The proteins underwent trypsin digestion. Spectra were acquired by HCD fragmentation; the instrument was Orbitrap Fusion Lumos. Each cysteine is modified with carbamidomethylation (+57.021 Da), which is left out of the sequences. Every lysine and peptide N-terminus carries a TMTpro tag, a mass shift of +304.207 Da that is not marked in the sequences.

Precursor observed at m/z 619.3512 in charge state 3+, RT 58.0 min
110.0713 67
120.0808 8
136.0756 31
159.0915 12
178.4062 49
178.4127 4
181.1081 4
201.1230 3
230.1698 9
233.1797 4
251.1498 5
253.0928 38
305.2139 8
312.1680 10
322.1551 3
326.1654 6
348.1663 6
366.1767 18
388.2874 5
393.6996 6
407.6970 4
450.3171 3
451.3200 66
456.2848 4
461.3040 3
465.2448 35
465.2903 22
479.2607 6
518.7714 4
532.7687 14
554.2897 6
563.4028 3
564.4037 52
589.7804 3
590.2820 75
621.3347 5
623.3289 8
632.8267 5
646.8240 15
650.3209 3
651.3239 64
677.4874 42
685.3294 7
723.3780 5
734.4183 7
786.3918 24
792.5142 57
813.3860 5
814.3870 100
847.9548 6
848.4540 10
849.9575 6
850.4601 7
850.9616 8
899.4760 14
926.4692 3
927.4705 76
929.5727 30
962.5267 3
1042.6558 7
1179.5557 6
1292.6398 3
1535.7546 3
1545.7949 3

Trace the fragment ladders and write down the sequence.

The precursor m/z of 619.3512 at charge 3+ translates to a neutral mass of 1855.032 Da.

Starting from water plus a proton (19.018), the y series reads from the C-terminus:
y1 451.3200: +432.3022 = K(+304.21)
y2 564.4037: +113.0837 = L/I
y3 677.4874: +113.0837 = L/I
y4 792.5142: +115.0268 = D
y5 929.5727: +137.0585 = H
y6 1042.6558: +113.0831 = L/I
Interval from the last y ion to the full peptide (MH+): 813.38 = residues not identified by this step

Reading the b ions from the N-terminus, with a proton (1.007) as the start:
b1 465.2448: +464.2375 = C(+57.02) with the terminal +304.21
b2 651.3239: +186.0791 = W
b3 814.3870: +163.0631 = Y
b4 927.4705: +113.0835 = L/I
b6 1179.5557: +252.0852 = possibly D + H
b7 1292.6398: +113.0841 = L/I
MH+ less water exceeds the last b ion by 545.39, corresponding to possibly K(+304.21) + L/I

The peptide matched here is CWYIHDLLK; its mass is calculated as 1855.031 Da. Note that the steps do not separate L from I.

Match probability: 99%
Peak identities:
451.3200: y1
564.4037: y2
677.4874: y3
792.5142: y4
929.5727: y5
465.2903: y5^2+
1042.6558: y6
465.2448: b1
651.3239: b2
814.3870: b3
927.4705: b4
532.7687: b5^2+
1179.5557: b6
590.2820: b6^2+
1292.6398: b7
646.8240: b7^2+
456.2848: y5-H2O^2+
623.3289: a2
786.3918: a3
899.4760: a4
251.1498: IH internal
253.0928: HD internal
366.1767: IHD internal
479.2607: IHDL internal
110.0713: imm(H)
136.0756: imm(Y)
159.0915: imm(W)
305.2139: cleaved tag